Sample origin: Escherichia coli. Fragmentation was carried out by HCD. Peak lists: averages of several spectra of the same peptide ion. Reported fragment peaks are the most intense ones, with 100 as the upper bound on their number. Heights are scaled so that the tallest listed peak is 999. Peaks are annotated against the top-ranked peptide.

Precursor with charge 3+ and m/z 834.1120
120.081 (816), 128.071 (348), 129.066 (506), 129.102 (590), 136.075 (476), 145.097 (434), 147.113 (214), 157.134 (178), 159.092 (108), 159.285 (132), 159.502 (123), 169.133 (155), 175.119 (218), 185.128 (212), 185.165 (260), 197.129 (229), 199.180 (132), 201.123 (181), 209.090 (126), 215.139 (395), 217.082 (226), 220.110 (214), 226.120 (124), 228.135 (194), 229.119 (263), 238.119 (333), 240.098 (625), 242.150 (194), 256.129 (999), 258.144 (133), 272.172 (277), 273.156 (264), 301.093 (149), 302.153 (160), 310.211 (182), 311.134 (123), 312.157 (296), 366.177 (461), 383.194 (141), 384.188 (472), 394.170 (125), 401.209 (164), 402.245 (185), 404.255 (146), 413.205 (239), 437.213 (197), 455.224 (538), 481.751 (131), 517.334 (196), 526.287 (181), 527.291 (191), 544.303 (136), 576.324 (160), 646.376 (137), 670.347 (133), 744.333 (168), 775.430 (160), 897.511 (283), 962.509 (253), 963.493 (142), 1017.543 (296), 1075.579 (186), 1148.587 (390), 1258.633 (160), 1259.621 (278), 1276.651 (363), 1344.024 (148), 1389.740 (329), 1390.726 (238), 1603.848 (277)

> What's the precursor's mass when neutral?
The value is 2499.314 Da, the product of (m/z − 1.00728) and 3.

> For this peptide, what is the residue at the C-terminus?
Lysine (K)

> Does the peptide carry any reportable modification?
Yes. The peptide carries the following: formylation on the N-terminus.

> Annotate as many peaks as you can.
256.129 (b(2)) | 129.102 (y(1)-H2O) | 455.224 (b(4)) | 384.188 (b(3)) | 366.177 (b(3)-H2O) | 1148.587 (y(9)) | 1276.651 (y(10)) | 128.071 (b(1)) | 238.119 (b(2)-H2O) | 1389.740 (y(11)) | 1017.543 (y(8)) | 1259.621 (y(10)-NH3) | 1603.848 (y(13)) | 1390.726 (y(11) isotope) | 147.113 (y(1)) | 437.213 (b(4)-H2O) | 517.334 (y(4)) | 228.135 (a(2)) | 401.209 (internal AIDT) | 1258.633 (y(10)-H2O) | 404.255 (y(3)) | 646.376 (y(5)) | 258.144 (y(2)-H2O)

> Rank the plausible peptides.
- [Formyl]-VQQAIDTITLLQMEIEELKEK | 0.99

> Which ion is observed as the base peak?
m/z 256.129: b(2), the first 2 residues (VQ), charge 1+.

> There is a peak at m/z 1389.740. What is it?
Assignment for m/z 1389.740: y(11), i.e. the last 11 residues (LQMEIEELKEK), charge 1+.

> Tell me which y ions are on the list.
y1, y3, y4, y5, y8, y9, y10, y11 and y13.

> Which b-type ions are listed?
b1, b2, b3 and b4.